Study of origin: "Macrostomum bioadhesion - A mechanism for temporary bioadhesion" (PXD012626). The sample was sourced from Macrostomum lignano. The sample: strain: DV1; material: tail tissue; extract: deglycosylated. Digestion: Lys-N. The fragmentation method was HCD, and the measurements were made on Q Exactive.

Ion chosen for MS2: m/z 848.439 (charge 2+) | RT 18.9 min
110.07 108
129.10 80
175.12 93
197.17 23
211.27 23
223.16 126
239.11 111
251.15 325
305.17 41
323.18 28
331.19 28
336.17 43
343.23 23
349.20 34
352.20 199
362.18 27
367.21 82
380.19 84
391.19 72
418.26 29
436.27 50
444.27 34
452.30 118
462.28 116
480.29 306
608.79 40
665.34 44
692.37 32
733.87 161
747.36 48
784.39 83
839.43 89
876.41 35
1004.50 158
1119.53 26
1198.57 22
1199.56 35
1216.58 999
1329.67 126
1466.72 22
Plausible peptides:
#1 KTHLPDKEQVESER - 0.99
Modified residues: none
Explained intensity: 88%
Protein: Thymosin beta (BOX15_Mlig018236g1, A0A267EH22)
Position in protein: 27-40
Protein's organism: Macrostomum lignano
Observed mass: 1694.863 Da
Stretches of unproven order: Q9-E11, S12-E13
Assigned peaks: 110.07: imm(H) | 175.12: y1 | 223.16: int(HL-CO) | 239.11: int(TH) | 251.15: int(HL) | 349.20: b3-H2O | 352.20: int(THL) | 367.21: b3 | 391.19: y3 | 452.30: a4 | 462.28: b4-H2O | 480.29: b4 | 608.79: y10 2+ | 665.34: y11 2+ | 692.37: b6 | 733.87: y12 2+ | 747.36: y6 | 784.39: y13 2+ | 839.43: prec-H2O 2+ | 876.41: y7 | 1004.50: y8 | 1119.53: y9 | 1198.57: y10-H2O | 1199.56: y10-NH3 | 1216.58: y10 | 1329.67: y11 | 1466.72: y12